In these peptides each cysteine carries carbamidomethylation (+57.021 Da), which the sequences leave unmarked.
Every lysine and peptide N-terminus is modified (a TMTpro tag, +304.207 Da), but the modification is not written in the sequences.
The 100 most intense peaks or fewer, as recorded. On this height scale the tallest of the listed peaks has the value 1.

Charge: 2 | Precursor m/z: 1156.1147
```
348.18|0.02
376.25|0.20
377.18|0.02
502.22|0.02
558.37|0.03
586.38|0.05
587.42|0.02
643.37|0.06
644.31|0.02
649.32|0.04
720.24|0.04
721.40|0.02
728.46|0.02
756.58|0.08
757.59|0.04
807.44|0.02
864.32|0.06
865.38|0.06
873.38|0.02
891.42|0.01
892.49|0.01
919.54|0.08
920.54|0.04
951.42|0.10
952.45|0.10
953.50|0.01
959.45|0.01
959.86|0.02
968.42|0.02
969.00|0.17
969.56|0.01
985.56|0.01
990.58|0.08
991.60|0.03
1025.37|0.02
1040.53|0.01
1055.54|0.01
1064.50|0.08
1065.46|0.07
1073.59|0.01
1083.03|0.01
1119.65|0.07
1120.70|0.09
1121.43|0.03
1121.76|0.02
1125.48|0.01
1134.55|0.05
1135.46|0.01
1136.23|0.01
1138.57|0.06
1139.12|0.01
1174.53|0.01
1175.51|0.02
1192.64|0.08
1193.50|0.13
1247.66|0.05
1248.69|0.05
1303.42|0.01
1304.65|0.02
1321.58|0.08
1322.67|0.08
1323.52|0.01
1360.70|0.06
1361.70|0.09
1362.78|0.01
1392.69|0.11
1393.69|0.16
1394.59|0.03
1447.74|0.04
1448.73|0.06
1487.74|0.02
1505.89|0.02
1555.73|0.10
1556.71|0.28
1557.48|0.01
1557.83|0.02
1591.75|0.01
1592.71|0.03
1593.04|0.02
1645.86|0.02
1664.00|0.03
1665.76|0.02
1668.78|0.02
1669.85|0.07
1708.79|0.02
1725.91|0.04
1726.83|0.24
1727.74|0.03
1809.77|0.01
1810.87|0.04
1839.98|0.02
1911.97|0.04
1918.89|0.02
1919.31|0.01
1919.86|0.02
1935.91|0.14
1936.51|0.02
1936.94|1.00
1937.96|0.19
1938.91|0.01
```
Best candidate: APLGLYAEQLSGSAFTEPR
Certainty: almost certain, 99%
Formula: C98[13C]7H164N24[15N]2O32
Calculated monoisotopic mass: 2310.2181 Da
Precursor error: -1.4 ppm
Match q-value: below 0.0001
Measured neutral mass: 2310.215 Da
Marked peaks: 348.18 [a1] | 376.25 [b1] | 377.18 [b1 isotope] | 502.22 [y4] | 558.37 [a3] | 586.38 [b3] | 587.42 [b3 isotope] | 643.37 [b4] | 644.31 [b4 isotope] | 649.32 [y5] | 720.24 [y6] | 721.40 [y6 isotope] | 728.46 [a5] | 756.58 [b5] | 757.59 [b5 isotope] | 864.32 [y8] | 919.54 [b6] | 920.54 [b6 isotope] | 951.42 [y9] | 990.58 [b7] | 991.60 [b7 isotope] | 1064.50 [y10] | 1119.65 [b8] | 1192.64 [y11] | 1247.66 [b9] | 1304.65 [y12-NH3] | 1321.58 [y12] | 1322.67 [y12 isotope] | 1360.70 [b10] | 1392.69 [y13] | 1447.74 [b11] | 1487.74 [b12-NH3] | 1555.73 [y14] | 1645.86 [b14-NH3] | 1725.91 [y16] | 1918.89 [y18-NH3] | 1935.91 [y18]

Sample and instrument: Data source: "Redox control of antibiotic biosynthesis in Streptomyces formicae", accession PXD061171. Sample source (organism): Streptomyces formicae. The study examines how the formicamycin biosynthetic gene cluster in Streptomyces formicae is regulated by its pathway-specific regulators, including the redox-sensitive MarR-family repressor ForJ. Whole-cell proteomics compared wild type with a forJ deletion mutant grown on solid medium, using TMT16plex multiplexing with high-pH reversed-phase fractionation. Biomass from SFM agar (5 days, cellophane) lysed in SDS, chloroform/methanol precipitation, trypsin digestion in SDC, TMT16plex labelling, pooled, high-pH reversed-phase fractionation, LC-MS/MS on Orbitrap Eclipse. The protease used was trypsin. These are CID spectra acquired on Orbitrap Eclipse. Low-resolution MS/MS; allow 0.5 m/z on fragment masses.